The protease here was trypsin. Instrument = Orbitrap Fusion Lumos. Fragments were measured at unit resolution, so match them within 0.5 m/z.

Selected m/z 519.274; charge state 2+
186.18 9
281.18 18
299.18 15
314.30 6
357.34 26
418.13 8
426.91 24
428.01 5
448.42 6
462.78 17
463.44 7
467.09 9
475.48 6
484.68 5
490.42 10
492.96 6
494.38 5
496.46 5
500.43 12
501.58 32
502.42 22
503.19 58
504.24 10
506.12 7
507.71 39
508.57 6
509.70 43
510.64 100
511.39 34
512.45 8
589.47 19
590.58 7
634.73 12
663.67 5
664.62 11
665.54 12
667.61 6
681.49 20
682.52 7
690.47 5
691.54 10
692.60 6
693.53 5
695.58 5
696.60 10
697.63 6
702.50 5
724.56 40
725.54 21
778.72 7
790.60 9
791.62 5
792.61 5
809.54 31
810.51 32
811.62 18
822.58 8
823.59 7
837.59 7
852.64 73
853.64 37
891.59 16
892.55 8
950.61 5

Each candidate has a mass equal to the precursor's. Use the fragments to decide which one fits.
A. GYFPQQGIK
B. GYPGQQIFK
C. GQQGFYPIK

(C)
The number of matched b and y ions is 3 for A, 4 for B and 11 for C.

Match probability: 99%
Identified fragments:
357.34  y3
667.61  y5
724.56  y6
852.64  y7
426.91  y7^2
186.18  b2
314.30  b3
681.49  b6
891.59  b8
500.43  b5-H2O
490.42  a5
510.64  p-H2O^2
682.52  b6 13C
725.54  y6 13C
853.64  y7 13C
892.55  b8 13C